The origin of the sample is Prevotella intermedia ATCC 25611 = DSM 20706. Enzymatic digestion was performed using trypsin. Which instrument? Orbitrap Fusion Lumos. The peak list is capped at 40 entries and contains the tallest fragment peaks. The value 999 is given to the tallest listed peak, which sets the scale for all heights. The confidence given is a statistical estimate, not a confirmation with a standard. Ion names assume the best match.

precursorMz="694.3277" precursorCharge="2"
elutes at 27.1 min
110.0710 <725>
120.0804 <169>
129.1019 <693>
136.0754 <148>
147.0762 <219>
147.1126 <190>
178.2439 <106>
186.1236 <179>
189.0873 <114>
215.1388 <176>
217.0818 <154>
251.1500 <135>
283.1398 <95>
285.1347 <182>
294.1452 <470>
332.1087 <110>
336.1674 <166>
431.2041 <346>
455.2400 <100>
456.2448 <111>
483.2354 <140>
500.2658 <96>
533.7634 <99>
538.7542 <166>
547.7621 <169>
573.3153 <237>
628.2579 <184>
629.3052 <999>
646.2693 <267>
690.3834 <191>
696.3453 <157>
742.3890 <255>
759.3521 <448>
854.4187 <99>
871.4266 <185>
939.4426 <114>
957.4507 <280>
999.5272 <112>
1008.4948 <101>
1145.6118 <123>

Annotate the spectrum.
147.08: y1 +Q | 294.15: y2 +F | 431.20: y3 +H | 629.31: y5 +PT | 742.39: y6 +I | 871.43: y7 +E | 999.53: y8 +K | 500.27: y8++ | 217.08: b2 +TD | 332.11: b3 +D | 646.27: b6 +GKE | 759.35: b7 +I | 957.45: b9 +PT | 547.76: b10++ +H | 628.26: b6-H2O | 939.44: b9-H2O | 538.75: b10-H2O++ | 189.09: a2 | 186.12: internal-GK | 285.13: internal-HF | 336.17: internal-PTH | 483.24: internal-PTHF | 110.07: immonium H | 120.08: immonium F

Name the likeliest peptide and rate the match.
TDDGKEIPTHFQ
Confidence: 99%

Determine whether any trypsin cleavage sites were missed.
n = 1; after K5.

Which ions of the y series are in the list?
y1, y2, y3, y5, y6, y7 and y8.